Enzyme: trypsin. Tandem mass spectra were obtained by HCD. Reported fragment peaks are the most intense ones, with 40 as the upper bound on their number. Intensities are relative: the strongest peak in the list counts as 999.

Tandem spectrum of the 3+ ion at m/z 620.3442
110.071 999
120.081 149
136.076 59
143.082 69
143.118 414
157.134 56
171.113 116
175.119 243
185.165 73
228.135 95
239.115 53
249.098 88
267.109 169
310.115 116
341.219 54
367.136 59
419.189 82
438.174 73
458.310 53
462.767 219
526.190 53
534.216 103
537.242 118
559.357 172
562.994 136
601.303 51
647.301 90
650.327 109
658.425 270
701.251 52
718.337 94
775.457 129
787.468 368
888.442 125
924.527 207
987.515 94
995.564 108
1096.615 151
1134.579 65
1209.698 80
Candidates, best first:
  (+43.01)-EHGAVILTAHEVTGLIR | highly likely
Modifications: carbamylation on the N-terminus | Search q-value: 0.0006 | Measured neutral mass: 1858.011 Da
Peak identities: Imm-H (110.07), AV-CO internal (143.12), AV internal (171.11), y1 (175.12), GAV internal (228.14), HE-CO internal (239.12), HE-H2O internal (249.10), HE internal (267.11), b2 (310.12), GAVI internal (341.22), b3 (367.14), b4 (438.17), y4 (458.31), y8 2+ (462.77), b5 (537.24), y5 (559.36), y16 3+ (562.99), b11 2+ (601.30), b6 (650.33), y6 (658.43), y15 2+ (775.46), y7 (787.47), y8 (924.53), y9 (995.56), y10 (1096.62), y11 (1209.70)